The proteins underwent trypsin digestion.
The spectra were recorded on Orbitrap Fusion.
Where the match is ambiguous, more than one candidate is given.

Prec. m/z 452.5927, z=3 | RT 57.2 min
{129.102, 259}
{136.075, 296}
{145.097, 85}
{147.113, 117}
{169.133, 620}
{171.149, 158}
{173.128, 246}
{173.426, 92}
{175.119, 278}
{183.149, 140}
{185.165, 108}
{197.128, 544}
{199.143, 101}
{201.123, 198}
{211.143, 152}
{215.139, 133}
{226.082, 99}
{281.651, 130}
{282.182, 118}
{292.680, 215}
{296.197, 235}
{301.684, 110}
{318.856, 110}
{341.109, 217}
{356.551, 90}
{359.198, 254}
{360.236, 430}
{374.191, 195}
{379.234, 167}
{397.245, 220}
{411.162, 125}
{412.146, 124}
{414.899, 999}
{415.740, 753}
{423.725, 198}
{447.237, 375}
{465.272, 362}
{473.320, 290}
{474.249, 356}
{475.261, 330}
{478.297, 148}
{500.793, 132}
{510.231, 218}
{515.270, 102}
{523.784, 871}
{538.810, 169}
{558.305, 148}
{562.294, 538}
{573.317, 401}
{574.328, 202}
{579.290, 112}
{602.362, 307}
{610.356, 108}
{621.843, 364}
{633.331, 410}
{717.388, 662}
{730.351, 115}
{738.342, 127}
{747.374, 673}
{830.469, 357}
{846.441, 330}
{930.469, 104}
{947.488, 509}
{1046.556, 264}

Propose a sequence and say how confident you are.
IPVVTVNASDGKR
How sure: secure, 99%

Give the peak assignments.
- 175.119: y1
- 183.149: a2
- 211.143: b2
- 281.651: y5++
- 296.197: internal-PVV
- 360.236: y3
- 374.191: y7++
- 397.245: internal-PVVT
- 414.899: y12+++
- 423.725: y8++
- 474.249: y9++
- 475.261: y4
- 515.270: y10-NH3++
- 523.784: y10++
- 562.294: y5
- 573.317: y11++
- 610.356: internal-PVVTVN
- 621.843: y12++
- 633.331: y6
- 730.351: y7-NH3
- 747.374: y7
- 846.441: y8
- 930.469: y9-NH3
- 947.488: y9
- 1046.556: y10